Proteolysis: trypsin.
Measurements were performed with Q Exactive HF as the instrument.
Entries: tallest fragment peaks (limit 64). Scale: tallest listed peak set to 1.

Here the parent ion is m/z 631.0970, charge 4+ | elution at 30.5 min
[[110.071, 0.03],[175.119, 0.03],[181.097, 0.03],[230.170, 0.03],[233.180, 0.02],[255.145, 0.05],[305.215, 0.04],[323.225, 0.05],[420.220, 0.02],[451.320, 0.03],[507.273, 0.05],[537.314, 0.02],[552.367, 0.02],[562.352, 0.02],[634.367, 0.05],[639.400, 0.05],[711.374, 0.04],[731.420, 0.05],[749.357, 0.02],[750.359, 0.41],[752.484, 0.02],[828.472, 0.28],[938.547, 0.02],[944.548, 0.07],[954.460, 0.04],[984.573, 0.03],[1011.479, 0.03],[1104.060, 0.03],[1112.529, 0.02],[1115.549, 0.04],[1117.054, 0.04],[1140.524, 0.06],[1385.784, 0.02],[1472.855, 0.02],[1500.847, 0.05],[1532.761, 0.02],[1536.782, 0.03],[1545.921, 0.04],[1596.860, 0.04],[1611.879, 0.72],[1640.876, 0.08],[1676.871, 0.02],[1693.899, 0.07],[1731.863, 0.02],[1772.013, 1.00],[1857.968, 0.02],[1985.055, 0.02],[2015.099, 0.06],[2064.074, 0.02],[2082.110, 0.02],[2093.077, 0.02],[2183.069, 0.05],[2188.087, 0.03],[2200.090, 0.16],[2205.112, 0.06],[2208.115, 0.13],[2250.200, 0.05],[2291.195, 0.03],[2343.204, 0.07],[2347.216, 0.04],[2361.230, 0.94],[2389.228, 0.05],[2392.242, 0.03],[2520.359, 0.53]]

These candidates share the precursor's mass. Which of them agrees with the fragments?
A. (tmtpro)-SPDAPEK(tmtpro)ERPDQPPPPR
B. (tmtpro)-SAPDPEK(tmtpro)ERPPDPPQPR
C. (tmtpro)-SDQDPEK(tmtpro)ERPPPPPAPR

C, that is, (tmtpro)-SDQDPEK(tmtpro)ERPPPPPAPR.

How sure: very high, 99%
Identified fragments:
y1: 175.119
y2-NH3: 255.145
cleaved tag: 305.215
b2: 507.273
y5: 537.314
y6: 634.367
y7: 731.420
b4: 750.359
y8: 828.472
internal-PEK(tmtpro)ER: 944.548
y9: 984.573
y11: 1545.921
b9-NH3: 1676.871
b9: 1693.899
y13: 1772.013
b12: 1985.055
y15: 2015.099
b13: 2082.110
b15: 2250.200